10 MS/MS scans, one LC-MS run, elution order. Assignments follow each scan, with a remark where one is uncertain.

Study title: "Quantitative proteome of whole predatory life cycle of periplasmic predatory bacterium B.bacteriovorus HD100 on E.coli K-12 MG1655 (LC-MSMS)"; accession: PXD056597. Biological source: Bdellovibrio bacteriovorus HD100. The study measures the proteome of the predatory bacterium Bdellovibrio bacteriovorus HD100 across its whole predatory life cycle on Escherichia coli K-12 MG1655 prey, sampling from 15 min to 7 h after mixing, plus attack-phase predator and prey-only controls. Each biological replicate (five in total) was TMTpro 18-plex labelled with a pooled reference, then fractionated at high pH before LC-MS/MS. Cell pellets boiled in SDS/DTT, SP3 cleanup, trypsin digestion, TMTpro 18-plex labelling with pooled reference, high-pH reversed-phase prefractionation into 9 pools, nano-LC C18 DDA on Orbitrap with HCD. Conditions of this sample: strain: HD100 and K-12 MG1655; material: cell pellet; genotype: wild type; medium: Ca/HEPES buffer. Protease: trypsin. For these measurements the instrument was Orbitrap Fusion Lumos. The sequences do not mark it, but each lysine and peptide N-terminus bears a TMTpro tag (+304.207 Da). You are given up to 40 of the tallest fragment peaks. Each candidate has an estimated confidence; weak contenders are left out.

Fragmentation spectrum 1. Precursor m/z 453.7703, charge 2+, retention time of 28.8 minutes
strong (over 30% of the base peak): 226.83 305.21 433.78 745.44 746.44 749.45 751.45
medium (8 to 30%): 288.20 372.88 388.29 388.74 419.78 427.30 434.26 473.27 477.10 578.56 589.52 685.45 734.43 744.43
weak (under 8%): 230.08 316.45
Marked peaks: none
Ranking: none found

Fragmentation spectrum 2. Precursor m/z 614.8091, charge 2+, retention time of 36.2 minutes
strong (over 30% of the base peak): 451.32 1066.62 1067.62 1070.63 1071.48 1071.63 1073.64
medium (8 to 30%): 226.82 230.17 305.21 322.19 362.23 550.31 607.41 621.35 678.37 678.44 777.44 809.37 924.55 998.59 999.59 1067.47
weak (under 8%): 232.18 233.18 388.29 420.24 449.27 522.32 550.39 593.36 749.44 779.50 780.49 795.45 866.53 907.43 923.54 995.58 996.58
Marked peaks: none
Ranking: unidentified

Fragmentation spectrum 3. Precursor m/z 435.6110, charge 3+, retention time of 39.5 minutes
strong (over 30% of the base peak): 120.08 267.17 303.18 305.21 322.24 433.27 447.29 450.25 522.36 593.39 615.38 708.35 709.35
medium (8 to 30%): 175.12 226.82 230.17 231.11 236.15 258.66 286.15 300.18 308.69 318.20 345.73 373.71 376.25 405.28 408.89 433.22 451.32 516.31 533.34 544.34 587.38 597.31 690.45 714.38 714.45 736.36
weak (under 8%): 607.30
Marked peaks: none
Ranking: unassigned

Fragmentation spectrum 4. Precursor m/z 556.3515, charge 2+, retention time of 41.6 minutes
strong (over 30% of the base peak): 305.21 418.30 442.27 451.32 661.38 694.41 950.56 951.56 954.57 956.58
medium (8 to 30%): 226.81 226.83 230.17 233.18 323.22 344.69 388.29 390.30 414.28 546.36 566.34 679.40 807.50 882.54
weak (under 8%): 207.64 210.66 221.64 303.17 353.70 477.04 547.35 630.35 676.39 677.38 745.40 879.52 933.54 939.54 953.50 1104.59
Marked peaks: none
Ranking: no peptide assigned

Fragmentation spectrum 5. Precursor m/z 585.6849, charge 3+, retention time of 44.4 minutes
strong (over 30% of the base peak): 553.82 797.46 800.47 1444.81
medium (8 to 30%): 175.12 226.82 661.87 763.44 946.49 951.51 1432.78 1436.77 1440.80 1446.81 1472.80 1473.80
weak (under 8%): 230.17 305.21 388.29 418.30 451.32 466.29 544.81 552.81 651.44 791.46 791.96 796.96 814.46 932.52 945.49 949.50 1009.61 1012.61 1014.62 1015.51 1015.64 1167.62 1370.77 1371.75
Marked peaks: none
Ranking: unknown

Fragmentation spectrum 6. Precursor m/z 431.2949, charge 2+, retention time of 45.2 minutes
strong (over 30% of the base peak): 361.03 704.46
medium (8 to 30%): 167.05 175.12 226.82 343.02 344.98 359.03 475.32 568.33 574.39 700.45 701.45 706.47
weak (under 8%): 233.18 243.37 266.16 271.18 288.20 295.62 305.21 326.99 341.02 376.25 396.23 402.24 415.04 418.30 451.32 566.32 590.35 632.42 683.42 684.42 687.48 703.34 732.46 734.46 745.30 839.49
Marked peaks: none
Ranking: no reliable match

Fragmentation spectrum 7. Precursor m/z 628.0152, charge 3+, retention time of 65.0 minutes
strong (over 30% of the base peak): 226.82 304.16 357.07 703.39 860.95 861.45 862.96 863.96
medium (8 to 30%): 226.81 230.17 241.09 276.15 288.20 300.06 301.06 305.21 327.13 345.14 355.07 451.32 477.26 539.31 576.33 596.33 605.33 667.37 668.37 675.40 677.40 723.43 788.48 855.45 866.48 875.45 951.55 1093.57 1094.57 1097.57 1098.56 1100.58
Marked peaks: none
Ranking: unknown

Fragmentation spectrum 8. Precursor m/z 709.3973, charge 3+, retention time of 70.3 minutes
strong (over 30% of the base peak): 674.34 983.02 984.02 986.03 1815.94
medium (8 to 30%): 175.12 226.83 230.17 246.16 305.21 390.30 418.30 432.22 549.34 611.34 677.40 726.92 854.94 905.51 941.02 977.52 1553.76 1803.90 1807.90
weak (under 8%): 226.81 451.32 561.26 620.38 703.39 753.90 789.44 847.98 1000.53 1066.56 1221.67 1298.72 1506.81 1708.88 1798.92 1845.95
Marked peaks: 175.12 -> y_1; 246.16 -> y_2; 305.21 -> cleaved tag; 390.30 -> a_1; 418.30 -> b_1; 432.22 -> y_4; 549.34 -> b_2; 561.26 -> y_5; 611.34 -> y_8²⁺; 620.38 -> b_3; 674.34 -> y_6; 677.40 -> b_4; 703.39 -> prec-H2O³⁺; 726.92 -> b_8²⁺; 753.90 -> y_11²⁺; 847.98 -> b_10²⁺; 854.94 -> y_13²⁺; 905.51 -> b_6; 941.02 -> b_12²⁺; 1221.67 -> y_8; 1506.81 -> y_11; 1708.88 -> y_13
Ranking:
#1 IMAGIDKDIEGEAR (0.90)
Backbone bonds with an ion: 10 of 13

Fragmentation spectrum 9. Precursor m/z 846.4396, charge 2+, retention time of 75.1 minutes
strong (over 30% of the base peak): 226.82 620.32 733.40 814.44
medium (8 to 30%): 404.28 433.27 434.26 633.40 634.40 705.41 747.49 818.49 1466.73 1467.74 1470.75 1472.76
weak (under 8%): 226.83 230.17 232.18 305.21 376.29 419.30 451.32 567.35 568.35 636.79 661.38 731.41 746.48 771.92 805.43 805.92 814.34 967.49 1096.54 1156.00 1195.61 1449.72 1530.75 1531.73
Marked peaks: none
Ranking: no peptide assigned

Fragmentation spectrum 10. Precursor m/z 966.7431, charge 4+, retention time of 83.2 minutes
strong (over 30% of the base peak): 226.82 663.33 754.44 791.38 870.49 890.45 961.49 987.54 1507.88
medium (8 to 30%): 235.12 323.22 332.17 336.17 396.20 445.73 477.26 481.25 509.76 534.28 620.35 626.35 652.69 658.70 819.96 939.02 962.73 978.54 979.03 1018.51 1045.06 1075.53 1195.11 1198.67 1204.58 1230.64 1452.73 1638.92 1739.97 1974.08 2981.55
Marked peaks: none
Ranking: unassigned